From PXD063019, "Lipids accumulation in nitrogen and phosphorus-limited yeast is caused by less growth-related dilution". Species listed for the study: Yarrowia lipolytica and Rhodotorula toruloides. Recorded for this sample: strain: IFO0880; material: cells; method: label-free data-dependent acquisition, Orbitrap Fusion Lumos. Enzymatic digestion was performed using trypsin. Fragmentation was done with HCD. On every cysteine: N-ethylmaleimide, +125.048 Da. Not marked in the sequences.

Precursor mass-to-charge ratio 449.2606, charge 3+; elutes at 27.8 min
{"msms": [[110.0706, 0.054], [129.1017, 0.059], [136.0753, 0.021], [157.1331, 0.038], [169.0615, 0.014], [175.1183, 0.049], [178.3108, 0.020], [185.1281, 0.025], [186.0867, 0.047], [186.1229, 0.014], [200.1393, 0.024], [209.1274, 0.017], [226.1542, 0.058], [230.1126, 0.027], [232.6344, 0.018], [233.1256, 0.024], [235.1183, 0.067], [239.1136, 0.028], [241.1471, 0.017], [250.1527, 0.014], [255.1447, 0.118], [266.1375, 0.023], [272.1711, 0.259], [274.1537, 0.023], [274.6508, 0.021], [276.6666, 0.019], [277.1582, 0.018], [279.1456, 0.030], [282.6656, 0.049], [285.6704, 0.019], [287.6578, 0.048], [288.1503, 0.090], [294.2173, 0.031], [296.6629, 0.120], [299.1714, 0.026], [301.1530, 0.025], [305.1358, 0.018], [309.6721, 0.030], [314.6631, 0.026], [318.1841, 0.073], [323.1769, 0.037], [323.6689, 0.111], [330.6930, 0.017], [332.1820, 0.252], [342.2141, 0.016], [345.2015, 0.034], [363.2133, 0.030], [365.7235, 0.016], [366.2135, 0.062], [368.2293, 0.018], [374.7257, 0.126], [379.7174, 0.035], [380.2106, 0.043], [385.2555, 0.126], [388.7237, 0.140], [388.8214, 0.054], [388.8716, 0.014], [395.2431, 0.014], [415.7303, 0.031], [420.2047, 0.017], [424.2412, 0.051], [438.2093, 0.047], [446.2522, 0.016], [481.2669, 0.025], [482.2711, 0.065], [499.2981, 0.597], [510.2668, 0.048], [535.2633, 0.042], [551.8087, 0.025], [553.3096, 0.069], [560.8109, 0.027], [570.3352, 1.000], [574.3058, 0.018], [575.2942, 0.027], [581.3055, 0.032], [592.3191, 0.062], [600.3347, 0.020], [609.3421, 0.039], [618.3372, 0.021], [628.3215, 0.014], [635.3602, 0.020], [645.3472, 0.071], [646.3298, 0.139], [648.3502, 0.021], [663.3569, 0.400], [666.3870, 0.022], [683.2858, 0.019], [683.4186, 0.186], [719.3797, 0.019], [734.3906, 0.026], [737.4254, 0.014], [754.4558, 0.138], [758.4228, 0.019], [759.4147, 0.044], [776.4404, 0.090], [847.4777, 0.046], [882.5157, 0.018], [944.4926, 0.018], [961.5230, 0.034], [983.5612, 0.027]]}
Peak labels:
- 175.1183: y1 +R
- 272.1711: y2 +P
- 385.2555: y3 +L
- 499.2981: y4 +N
- 250.1527: y4(2+)
- 570.3352: y5 +A
- 285.6704: y5(2+)
- 683.4186: y6 +L
- 342.2141: y6(2+)
- 754.4558: y7 +A
- 882.5157: y8 +Q
- 983.5612: y9 +T
- 560.8109: y10(2+) +H
- 609.3421: y11(2+) +P
- 226.1542: b2 +KP
- 363.2133: b3 +H
- 232.6344: b4(2+) +T
- 592.3191: b5 +Q
- 296.6629: b5(2+)
- 663.3569: b6 +A
- 332.1820: b6(2+)
- 776.4404: b7 +L
- 388.7237: b7(2+)
- 847.4777: b8 +A
- 424.2412: b8(2+)
- 961.5230: b9 +N
- 481.2669: b9(2+)
- 255.1447: y2-NH3
- 368.2293: y3-NH3
- 482.2711: y4-NH3
- 553.3096: y5-NH3
- 277.1582: y5-NH3(2+)
- 666.3870: y6-NH3
- 737.4254: y7-NH3
- 551.8087: y10-H2O(2+)
- 600.3347: y11-H2O(2+)
- 209.1274: b2-NH3
- 345.2015: b3-H2O
- 446.2522: b4-H2O
- 574.3058: b5-H2O
- 575.2942: b5-NH3
- 287.6578: b5-H2O(2+)
- 288.1503: b5-NH3(2+)
- 645.3472: b6-H2O
- 646.3298: b6-NH3
- 323.1769: b6-H2O(2+)
- 323.6689: b6-NH3(2+)
- 758.4228: b7-H2O
- 759.4147: b7-NH3
- 379.7174: b7-H2O(2+)
- 380.2106: b7-NH3(2+)
- 415.7303: b8-NH3(2+)
- 944.4926: b9-NH3
- 635.3602: a6
- 157.1331: internal AL-CO
- 185.1281: internal AL
- 186.0867: internal AN
- 230.1126: internal TQ
- 235.1183: internal PH
- 239.1136: internal HT
- 299.1714: internal LAN
- 301.1530: internal TQA
- 438.2093: internal HTQA
- 535.2633: internal PHTQA
- 648.3502: internal PHTQAL
- 110.0706: imm(H)
Peptide call: KPHTQALANLPR (0.99)
Modified residues: none | Chemical formula: C59H100N20O16 | Monoisotopic mass: 1344.7626 Da | Mass error: -2.0 ppm | Matched intensity: 84% | Cleavages seen: 11 of 11 | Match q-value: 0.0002